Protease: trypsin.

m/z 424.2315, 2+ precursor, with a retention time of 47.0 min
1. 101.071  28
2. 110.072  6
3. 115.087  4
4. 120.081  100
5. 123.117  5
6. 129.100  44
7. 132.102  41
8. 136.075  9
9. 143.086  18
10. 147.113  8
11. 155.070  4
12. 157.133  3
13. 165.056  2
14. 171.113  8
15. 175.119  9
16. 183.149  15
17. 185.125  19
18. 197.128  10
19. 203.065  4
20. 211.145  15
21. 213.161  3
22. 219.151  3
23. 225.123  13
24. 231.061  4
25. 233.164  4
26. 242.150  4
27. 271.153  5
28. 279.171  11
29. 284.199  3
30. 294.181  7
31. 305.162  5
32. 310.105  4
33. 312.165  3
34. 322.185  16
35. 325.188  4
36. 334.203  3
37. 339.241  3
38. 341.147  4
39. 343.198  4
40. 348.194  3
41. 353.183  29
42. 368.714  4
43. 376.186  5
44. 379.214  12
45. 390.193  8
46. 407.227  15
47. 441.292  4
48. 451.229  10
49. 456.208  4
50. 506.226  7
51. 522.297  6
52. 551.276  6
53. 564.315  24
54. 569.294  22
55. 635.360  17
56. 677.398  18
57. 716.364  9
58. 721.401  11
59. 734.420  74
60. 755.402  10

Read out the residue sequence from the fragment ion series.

A precursor at m/z 424.2315 with charge 2+ means a neutral mass of 846.448 Da.

The b ladder begins at 1.007 (a proton) and is read from the N-terminus:
b2 231.061: +230.054 = a mass that would fit D + D
b4 456.208: +225.147 = possibly K + P
b5 569.294: +113.086 = L/I
b6 716.364: +147.070 = F
Interval from the last b ion to the full peptide (MH+ less H2O): 113.08 = L/I

Partial sequence: <230.054><225.147>LFL. L is written for L/I.

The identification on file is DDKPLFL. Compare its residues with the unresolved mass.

DD weighs 230.054, for the gap of 230.054.
KP weighs 225.148, for the gap of 225.147.
Peptide mass: 846.449 Da (calculated).

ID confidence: 85%
Peak annotations: 132.102 [y(1)]; 279.171 [y(2)]; 231.061 [b(2)]; 456.208 [b(4)]; 569.294 [b(5)]; 716.364 [b(6)]; 341.147 [b(3)-H2O]; 551.276 [b(5)-H2O]; 203.065 [a(2)]; 339.241 [int. KPL]; 120.081 [immonium F]